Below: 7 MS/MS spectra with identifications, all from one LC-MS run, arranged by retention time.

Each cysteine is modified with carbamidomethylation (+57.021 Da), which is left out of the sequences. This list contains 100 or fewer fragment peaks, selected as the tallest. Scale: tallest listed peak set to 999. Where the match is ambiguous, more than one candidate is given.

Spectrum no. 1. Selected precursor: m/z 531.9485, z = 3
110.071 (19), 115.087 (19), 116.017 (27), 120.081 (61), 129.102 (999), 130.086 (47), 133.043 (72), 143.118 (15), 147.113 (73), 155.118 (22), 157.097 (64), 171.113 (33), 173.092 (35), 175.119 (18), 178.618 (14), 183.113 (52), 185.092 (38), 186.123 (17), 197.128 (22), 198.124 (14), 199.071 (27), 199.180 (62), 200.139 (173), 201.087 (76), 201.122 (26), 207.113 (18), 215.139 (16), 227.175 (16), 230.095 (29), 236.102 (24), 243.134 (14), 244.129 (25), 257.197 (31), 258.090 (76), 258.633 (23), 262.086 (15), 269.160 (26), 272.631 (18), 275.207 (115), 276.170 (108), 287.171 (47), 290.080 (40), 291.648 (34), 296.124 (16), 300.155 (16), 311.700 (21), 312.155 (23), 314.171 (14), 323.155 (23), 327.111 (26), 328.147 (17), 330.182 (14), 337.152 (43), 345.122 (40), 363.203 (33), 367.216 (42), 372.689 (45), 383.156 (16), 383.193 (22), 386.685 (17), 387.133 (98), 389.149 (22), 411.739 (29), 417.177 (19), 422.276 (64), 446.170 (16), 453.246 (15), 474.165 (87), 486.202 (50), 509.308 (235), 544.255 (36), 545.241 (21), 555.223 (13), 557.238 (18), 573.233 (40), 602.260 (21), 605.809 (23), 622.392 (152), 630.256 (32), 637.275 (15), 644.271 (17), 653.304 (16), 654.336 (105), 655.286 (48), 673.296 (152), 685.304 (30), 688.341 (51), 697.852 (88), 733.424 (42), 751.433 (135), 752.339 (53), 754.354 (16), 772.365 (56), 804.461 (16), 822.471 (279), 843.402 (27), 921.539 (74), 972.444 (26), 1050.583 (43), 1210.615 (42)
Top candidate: AKSPCEVAEISFKK, firm
Calculated mass: 1592.8232 Da; Mass error: +0.3 ppm; Bonds covered: 12 of 13; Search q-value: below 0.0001; From protein: Cyclic AMP receptor protein (crp, B6EML7); Location: 89-102; Precursor neutral mass: 1592.824 Da
Identified fragments: 120.081 is imm(F), 129.102 is y1-H2O, 130.086 is y1-NH3, 133.043 is imm(C(cam)), 143.118 is internal VA-CO, 147.113 is y1, 157.097 is internal SP-CO, 171.113 is internal VA, 173.092 is internal AE-CO, 183.113 is b2-NH3, 185.092 is internal SP, 200.139 is b2, 201.087 is internal AE, 201.122 is internal IS, 215.139 is internal EI-CO, 230.095 is internal PC-CO, 243.134 is internal EI, 257.197 is y2-H2O, 258.090 is internal PC, 262.086 is internal CE-CO, 269.160 is b3-H2O, 272.631 is b5(2+), 275.207 is y2, 276.170 is internal FK, 287.171 is b3, 290.080 is internal CE, 300.155 is internal EVA, 311.700 is y5(2+), 314.171 is internal AEI, 327.111 is internal SPC-H2O, 328.147 is b6-H2O(2+), 337.152 is b6(2+), 345.122 is internal SPC, 363.203 is internal SFK, 367.216 is y6-H2O(2+), 386.685 is b7(2+), 387.133 is internal PCE, 389.149 is internal CEV, 411.739 is y7(2+), 422.276 is y3, 474.165 is internal SPCE, 486.202 is internal PCEV, 509.308 is y4, 544.255 is b5, 557.238 is internal PCEVA, 605.809 is y10(2+), 622.392 is y5, 654.336 is y11(2+), 655.286 is b6-H2O, 673.296 is b6, 697.852 is y12(2+), 733.424 is y6-H2O, 751.433 is y6, 754.354 is b7-H2O, 772.365 is b7, 804.461 is y7-H2O, 822.471 is y7, 843.402 is b8, 921.539 is y8, 972.444 is b9, 1050.583 is y9, 1210.615 is y10

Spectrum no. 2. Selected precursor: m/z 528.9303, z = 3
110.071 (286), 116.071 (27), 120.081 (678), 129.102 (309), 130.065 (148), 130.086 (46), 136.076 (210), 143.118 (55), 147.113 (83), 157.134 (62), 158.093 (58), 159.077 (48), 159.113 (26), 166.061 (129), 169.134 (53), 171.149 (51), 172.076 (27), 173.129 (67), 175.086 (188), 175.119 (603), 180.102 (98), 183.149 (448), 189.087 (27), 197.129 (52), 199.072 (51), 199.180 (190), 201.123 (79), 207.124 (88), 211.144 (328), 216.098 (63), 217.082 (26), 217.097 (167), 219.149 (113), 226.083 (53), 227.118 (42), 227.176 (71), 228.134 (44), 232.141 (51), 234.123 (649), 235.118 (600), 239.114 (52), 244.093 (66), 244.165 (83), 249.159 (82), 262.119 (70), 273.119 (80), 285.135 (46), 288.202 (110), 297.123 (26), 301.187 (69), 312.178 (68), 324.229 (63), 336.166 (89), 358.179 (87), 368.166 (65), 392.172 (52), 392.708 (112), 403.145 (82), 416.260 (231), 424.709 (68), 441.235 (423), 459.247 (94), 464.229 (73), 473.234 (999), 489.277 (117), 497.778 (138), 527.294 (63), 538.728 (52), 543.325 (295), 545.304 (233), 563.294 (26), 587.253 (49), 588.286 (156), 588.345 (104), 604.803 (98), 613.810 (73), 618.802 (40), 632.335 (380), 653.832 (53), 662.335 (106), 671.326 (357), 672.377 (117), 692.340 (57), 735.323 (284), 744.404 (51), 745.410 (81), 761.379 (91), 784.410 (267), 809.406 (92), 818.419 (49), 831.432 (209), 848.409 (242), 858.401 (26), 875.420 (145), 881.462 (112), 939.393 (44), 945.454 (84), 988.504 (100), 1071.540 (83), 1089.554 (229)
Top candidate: NFPHTLNESEQLR, firm
Calculated mass: 1583.7692 Da; Mass error: -0.1 ppm; Bonds covered: 11 of 12; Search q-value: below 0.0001; From protein: Exodeoxyribonuclease I (sbcB, B6EMI0); Location: 413-425; Precursor neutral mass: 1583.769 Da
Identified fragments: 110.071 is imm(H), 120.081 is imm(F), 158.093 is y1-NH3, 175.119 is y1, 234.123 is a2, 262.119 is b2, 288.202 is y2, 336.166 is internal PHT, 416.260 is y3, 527.294 is y4-H2O, 545.304 is y4, 563.294 is internal PHTLN, 604.803 is y10-H2O(2+), 613.810 is y10(2+), 632.335 is y5, 662.335 is y11(2+), 692.340 is internal PHTLNE, 761.379 is y6, 858.401 is y7-NH3, 875.420 is y7, 988.504 is y8, 1071.540 is y9-H2O, 1089.554 is y9

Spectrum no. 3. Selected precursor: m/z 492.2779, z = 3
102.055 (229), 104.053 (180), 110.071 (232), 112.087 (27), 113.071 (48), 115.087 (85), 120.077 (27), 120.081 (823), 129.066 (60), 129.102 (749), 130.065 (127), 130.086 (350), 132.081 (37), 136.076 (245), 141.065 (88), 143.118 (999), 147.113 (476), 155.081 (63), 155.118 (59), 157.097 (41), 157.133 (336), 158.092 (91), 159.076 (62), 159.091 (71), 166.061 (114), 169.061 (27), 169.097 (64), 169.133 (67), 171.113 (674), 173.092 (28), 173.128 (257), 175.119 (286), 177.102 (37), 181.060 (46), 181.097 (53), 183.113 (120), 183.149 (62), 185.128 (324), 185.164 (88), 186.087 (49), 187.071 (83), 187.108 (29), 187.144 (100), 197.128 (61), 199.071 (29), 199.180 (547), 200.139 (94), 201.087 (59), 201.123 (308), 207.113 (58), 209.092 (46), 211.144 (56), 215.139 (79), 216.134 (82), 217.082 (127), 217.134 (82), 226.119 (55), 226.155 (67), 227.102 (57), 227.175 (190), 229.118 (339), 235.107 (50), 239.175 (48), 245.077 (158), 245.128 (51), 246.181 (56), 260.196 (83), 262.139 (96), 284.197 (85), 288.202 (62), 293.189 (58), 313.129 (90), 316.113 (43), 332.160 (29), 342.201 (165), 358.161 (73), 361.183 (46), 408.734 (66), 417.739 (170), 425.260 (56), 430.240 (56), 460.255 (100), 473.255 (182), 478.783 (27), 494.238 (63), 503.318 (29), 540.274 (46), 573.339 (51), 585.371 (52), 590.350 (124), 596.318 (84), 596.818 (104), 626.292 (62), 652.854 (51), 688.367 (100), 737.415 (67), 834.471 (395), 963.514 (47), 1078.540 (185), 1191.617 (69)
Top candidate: VALLDEPFSKLDK, firm
Calculated mass: 1473.8079 Da; Mass error: +2.7 ppm; Bonds covered: 10 of 12; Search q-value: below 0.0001; From protein: ABC transporter, ATP-binding protein (VSAL_I2504, B6EKK8); Location: 138-150; Precursor neutral mass: 1473.812 Da
Identified fragments: 102.055 is imm(E), 120.081 is imm(F), 129.102 is y1-H2O, 130.086 is y1-NH3, 143.118 is a2, 147.113 is y1, 171.113 is b2, 262.139 is y2, 284.197 is b3, 332.160 is internal PFS, 342.201 is internal LLD, 358.161 is internal LDE, 408.734 is y7-H2O(2+), 417.739 is y7(2+), 460.255 is internal PFSK, 473.255 is y8-H2O(2+), 503.318 is y4, 573.339 is internal PFSKL, 590.350 is y5, 596.318 is y10(2+), 596.818 is y10(2+)+i, 652.854 is y11(2+), 688.367 is internal PFSKLD, 737.415 is y6, 834.471 is y7, 963.514 is y8, 1078.540 is y9, 1191.617 is y10

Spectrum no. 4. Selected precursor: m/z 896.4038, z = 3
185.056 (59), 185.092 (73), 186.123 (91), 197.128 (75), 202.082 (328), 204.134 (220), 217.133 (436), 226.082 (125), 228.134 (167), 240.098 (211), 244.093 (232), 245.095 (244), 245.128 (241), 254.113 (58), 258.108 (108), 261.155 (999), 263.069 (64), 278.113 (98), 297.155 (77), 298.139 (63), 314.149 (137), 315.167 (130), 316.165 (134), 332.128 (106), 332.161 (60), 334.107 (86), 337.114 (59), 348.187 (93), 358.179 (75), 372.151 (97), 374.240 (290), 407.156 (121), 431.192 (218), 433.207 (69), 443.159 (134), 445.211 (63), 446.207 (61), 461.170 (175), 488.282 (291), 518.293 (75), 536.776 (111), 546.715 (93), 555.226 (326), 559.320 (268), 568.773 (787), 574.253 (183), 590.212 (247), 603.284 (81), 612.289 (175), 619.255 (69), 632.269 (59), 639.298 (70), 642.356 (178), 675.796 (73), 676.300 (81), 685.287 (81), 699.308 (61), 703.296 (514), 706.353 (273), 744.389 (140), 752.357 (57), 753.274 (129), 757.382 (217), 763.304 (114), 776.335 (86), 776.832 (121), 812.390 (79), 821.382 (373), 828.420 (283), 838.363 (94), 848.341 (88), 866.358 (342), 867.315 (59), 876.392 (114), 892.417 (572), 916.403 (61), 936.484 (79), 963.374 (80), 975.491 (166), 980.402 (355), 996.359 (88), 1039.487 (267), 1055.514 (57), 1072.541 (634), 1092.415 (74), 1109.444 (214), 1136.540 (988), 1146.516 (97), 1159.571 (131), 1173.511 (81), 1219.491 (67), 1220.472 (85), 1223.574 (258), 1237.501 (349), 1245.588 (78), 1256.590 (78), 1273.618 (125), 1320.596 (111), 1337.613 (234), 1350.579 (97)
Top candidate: LPM[Oxidation]SEEYNEQLNSPFADM[Oxidation]ANIGGK, firm
Calculated mass: 2686.1891 Da; Mass error: +0.2 ppm; Bonds covered: 20 of 23; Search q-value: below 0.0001; From protein: Probable cytosol aminopeptidase (pepA, B6EMT2); Location: 419-442; Precursor neutral mass: 2686.190 Da
Identified fragments: 185.092 is internal SP, 186.123 is y2-H2O, 202.082 is internal NS, 204.134 is y2, 217.133 is internal PF-CO, 226.082 is internal NE-H2O, 228.134 is internal LN, 240.098 is internal EQ-H2O, 244.093 is internal NE, 245.095 is internal PM[Oxidation], 245.128 is internal PF, 258.108 is internal EQ, 261.155 is y3, 263.069 is internal DM[Oxidation], 278.113 is internal YN, 297.155 is internal LNS-H2O, 314.149 is internal SPF-H2O, 315.167 is internal LNS, 316.165 is internal PFA, 332.128 is internal PM[Oxidation]S, 332.161 is internal SPF, 334.107 is internal ADM[Oxidation], 358.179 is b3, 372.151 is internal NEQ, 374.240 is y4, 407.156 is internal EYN, 431.192 is internal PFAD, 445.211 is b4, 446.207 is internal NSPF, 461.170 is internal PM[Oxidation]SE, 488.282 is y5, 536.776 is y11-CH4SO(2+), 559.320 is y6, 568.773 is y11(2+), 574.253 is b5, 590.212 is internal PM[Oxidation]SEE, 603.284 is y12-H2O(2+), 612.289 is y12(2+), 639.298 is b6-CH4SO, 642.356 is y7-CH4SO, 685.287 is b6-H2O, 703.296 is b6, 706.353 is y7, 753.274 is internal PM[Oxidation]SEEY, 757.382 is y8-CH4SO, 821.382 is y8, 828.420 is y9-CH4SO, 838.363 is a7, 848.341 is b7-H2O, 866.358 is b7, 892.417 is y9, 916.403 is b8-CH4SO, 963.374 is b8-NH3, 975.491 is y10-CH4SO, 980.402 is b8, 1039.487 is y10, 1072.541 is y11-CH4SO, 1092.415 is b9-NH3, 1109.444 is b9, 1136.540 is y11, 1159.571 is y12-CH4SO, 1173.511 is b10-CH4SO, 1219.491 is b10-H2O, 1220.472 is b10-NH3, 1223.574 is y12, 1237.501 is b10, 1273.618 is y13-CH4SO, 1320.596 is y13-NH3, 1337.613 is y13, 1350.579 is b11
Probably co-isolated: AVFDIVCQNPEGINSK [z=2] - 348.187 is y3, 433.207 is b4, 518.293 is y5, 744.389 is y7, 1146.516 is y10, 1245.588 is y11

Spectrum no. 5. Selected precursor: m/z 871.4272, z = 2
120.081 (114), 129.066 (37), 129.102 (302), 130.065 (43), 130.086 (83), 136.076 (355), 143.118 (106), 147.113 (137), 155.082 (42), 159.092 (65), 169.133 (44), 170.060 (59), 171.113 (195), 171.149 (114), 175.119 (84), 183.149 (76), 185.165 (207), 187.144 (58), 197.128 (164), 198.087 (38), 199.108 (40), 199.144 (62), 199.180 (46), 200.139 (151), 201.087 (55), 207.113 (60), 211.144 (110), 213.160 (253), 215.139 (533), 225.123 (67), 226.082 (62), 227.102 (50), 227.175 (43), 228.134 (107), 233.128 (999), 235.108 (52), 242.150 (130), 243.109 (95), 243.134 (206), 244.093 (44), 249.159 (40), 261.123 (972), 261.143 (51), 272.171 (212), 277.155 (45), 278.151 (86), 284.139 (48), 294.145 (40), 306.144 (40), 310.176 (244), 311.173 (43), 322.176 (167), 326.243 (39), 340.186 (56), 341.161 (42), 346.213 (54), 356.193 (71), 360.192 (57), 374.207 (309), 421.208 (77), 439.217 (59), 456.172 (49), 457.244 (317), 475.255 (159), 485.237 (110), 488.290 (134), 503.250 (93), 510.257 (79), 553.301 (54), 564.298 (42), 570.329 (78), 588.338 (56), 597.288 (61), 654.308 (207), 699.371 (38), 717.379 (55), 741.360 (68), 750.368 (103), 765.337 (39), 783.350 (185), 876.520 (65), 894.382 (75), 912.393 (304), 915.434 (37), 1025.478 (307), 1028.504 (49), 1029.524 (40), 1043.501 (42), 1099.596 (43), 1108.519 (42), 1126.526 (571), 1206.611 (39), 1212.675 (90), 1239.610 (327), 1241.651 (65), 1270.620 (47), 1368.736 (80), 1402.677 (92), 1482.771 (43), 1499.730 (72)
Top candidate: ELPYLTLEEGSAEYK, firm
Calculated mass: 1740.8458 Da; Mass error: -3.4 ppm; Bonds covered: 13 of 14; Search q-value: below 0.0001; From protein: Pyruvate dehydrogenase E1 component (aceE, B6ELF6); Location: 436-450; Precursor neutral mass: 1740.840 Da
Identified fragments: 129.102 is y1-H2O, 130.086 is y1-NH3, 136.076 is imm(Y), 147.113 is y1, 215.139 is a2, 225.123 is b2-H2O, 243.134 is b2, 310.176 is y2, 322.176 is b3-H2O, 340.186 is b3, 374.207 is internal LPY, 421.208 is y3-H2O, 439.217 is y3, 475.255 is a4, 485.237 is b4-H2O, 503.250 is b4, 510.257 is y4, 588.338 is internal PYLTL, 597.288 is y5, 654.308 is y6, 699.371 is b6-H2O, 717.379 is b6, 741.360 is y13-H2O(2+), 750.368 is y13(2+), 765.337 is y7-H2O, 783.350 is y7, 894.382 is y8-H2O, 912.393 is y8, 1025.478 is y9, 1108.519 is y10-H2O, 1126.526 is y10, 1239.610 is y11, 1402.677 is y12, 1499.730 is y13

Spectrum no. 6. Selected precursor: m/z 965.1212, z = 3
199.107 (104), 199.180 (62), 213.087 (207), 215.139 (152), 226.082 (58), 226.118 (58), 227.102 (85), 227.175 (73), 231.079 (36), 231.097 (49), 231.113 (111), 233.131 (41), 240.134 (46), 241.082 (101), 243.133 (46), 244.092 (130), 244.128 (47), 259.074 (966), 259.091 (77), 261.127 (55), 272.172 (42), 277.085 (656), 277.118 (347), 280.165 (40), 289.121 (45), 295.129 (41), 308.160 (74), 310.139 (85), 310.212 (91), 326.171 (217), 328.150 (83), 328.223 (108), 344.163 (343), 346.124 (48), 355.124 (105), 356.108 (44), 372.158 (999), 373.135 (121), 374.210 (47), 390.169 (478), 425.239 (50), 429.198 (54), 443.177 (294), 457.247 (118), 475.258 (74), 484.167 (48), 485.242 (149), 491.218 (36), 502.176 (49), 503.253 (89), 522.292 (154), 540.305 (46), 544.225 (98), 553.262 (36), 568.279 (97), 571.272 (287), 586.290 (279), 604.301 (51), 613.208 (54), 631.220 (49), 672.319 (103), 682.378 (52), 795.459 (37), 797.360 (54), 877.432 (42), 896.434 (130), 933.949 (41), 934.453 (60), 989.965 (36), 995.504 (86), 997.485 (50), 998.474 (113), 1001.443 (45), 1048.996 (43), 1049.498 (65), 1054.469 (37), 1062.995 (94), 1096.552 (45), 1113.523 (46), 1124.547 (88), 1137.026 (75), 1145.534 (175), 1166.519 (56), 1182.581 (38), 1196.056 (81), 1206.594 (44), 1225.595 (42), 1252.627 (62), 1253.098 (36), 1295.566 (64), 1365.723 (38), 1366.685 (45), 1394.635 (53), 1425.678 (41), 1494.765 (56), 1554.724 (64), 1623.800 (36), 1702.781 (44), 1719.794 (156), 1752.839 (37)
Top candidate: EM[Oxidation]LLTPTEDKPEVVEKIEEENEEF, good
Calculated mass: 2892.3474 Da; Mass error: -2.0 ppm; Bonds covered: 9 of 23; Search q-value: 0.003; From protein: Protein RecA (recA, B6ENH8); Location: 324-347; Precursor neutral mass: 2892.342 Da
Identified fragments: 199.107 is internal TP, 199.180 is internal LL-CO, 213.087 is b2-CH4SO, 215.139 is internal LT, 226.082 is internal EN-H2O, 227.102 is internal PE, 227.175 is internal LL, 231.097 is internal TE, 233.131 is internal M[Oxidation]L-CO, 241.082 is internal EE-H2O, 243.133 is internal IE, 244.092 is internal EN, 244.128 is internal DK, 259.074 is b2-H2O, 259.091 is internal EE, 261.127 is internal M[Oxidation]L, 277.085 is b2, 277.118 is y2-H2O, 295.129 is y2, 310.139 is internal PTE-H2O, 310.212 is internal LLT-H2O, 326.171 is b3-CH4SO, 328.150 is internal PTE, 328.223 is internal LLT, 346.124 is internal TED, 355.124 is internal EEN-H2O, 372.158 is b3-H2O, 373.135 is internal EEN, 374.210 is internal M[Oxidation]LL, 390.169 is b3, 425.239 is internal PEVV, 429.198 is internal TPTE, 443.177 is internal PTED, 475.258 is a4, 485.242 is b4-H2O, 502.176 is internal EEEN, 503.253 is b4, 540.305 is b5-CH4SO, 571.272 is internal PTEDK, 586.290 is b5-H2O, 604.301 is b5, 682.378 is internal PEVVEK, 1137.026 is y19-NH3(2+), 1145.534 is y19(2+), 1166.519 is y9, 1196.056 is y20(2+), 1295.566 is y10, 1394.635 is y11, 1702.781 is y14-NH3, 1719.794 is y14

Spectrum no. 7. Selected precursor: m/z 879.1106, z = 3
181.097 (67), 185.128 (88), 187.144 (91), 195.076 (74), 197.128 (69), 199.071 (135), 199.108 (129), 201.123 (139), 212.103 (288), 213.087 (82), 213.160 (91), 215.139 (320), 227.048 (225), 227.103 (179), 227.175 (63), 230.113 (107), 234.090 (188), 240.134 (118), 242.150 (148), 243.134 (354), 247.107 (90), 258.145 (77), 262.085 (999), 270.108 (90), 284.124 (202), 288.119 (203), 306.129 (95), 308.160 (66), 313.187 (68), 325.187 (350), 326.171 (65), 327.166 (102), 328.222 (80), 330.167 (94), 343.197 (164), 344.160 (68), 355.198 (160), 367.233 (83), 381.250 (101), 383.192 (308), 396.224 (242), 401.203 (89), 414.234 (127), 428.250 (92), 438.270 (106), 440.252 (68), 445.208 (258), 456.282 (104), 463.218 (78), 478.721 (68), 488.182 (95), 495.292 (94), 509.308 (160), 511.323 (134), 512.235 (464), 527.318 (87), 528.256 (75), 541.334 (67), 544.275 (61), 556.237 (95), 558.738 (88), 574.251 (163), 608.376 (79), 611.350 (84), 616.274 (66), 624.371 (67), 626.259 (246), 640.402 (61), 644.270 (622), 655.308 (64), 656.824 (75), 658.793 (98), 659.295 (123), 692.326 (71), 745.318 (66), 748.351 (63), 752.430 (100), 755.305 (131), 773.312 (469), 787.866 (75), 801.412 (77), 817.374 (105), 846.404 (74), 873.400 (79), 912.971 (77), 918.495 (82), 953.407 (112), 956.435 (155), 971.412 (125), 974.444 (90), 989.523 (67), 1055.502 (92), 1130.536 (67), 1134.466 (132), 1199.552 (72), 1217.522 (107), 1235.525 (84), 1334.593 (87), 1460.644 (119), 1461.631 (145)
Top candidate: TCPEGVEPTYTVGSLVALQTILESA, good
Calculated mass: 2634.3098 Da; Mass error: +0.0 ppm; Bonds covered: 9 of 24; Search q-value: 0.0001; From protein: 5'-nucleotidase (VSAL_II0779, B6ES48); Location: 204-228; Precursor neutral mass: 2634.310 Da
Identified fragments: 234.090 is a2, 240.134 is internal TVG-H2O, 258.145 is internal TVG, 262.085 is b2, 284.124 is internal PEG, 288.119 is y3-H2O, 306.129 is y3, 308.160 is internal VEP-H2O, 313.187 is internal ALQ, 325.187 is internal LQT-H2O, 326.171 is internal VEP, 328.222 is internal TIL, 330.167 is internal LES, 343.197 is internal LQT, 383.192 is internal PEGV, 401.203 is y4-H2O, 414.234 is internal ALQT, 456.282 is internal LQTI, 463.218 is internal PTYT, 488.182 is b4, 512.235 is internal PEGVE, 616.274 is a6, 626.259 is b6-H2O, 644.270 is b6, 745.318 is a7, 755.305 is b7-H2O, 773.312 is b7, 953.407 is b9-H2O, 971.412 is b9, 1134.466 is b10, 1217.522 is b11-H2O, 1235.525 is b11, 1334.593 is b12, 1460.644 is b14-H2O

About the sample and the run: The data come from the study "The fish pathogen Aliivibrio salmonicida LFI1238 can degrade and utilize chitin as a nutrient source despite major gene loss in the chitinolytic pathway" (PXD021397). Sample origin: Aliivibrio salmonicida LFI1238. Recorded for this sample: strain: LFI1238; medium: minimal medium with 1% beta-chitin as sole carbon source; time: mid-exponential phase. Enzymatic digestion was performed using trypsin. Spectra were recorded on Q Exactive using HCD fragmentation.